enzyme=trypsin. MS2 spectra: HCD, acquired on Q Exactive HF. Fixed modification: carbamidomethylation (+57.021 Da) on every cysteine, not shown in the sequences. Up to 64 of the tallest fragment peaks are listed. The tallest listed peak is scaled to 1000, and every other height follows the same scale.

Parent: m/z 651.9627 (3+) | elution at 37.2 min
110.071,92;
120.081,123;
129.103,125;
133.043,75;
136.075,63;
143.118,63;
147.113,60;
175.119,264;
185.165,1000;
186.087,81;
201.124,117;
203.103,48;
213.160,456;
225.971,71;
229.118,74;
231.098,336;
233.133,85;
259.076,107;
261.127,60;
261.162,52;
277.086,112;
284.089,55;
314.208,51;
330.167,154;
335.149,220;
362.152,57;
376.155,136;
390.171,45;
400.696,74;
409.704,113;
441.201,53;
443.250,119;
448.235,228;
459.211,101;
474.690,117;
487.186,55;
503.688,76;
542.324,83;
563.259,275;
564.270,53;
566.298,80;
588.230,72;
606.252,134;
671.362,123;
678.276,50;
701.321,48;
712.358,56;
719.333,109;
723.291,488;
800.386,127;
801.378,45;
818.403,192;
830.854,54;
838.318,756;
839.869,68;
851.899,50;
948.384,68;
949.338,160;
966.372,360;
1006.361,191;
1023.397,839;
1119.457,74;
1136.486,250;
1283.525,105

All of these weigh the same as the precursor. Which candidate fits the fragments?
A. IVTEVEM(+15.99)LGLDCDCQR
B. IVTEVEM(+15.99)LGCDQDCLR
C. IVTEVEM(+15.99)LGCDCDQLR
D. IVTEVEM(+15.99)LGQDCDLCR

D, namely IVTEVEM(+15.99)LGQDCDLCR. b and y ions that find a matching peak: 11 for A, 13 for B, 11 for C and 17 for D.

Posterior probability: 99%
Fragment ions:
imm. C(cam)	133.043
y1	175.119
a2	185.165
int(GQ)	186.087
int(VT)	201.124
int(TE-CO)	203.103
b2	213.160
int(EV)	229.118
int(TE)	231.098
int(M(+15.99)L-CO)	233.133
int(EM(+15.99)-H2O)	259.076
int(M(+15.99)L)	261.127
int(EM(+15.99))	277.086
b3	314.208
int(VTE)	330.167
y2	335.149
y5(2+)	362.152
int(VEM(+15.99))	376.155
int(EM(+15.99)L)	390.171
b4	443.250
y3	448.235
int(TEVE)	459.211
y7-H2O(2+)	474.690
y8-NH3(2+)	503.688
b5	542.324
y4	563.259
b6	671.362
y5	723.291
b7-H2O	800.386
b7	818.403
y6	838.318
y7-NH3	949.338
y7	966.372
y8-NH3	1006.361
y8	1023.397
y9-NH3	1119.457
y9	1136.486
y10	1283.525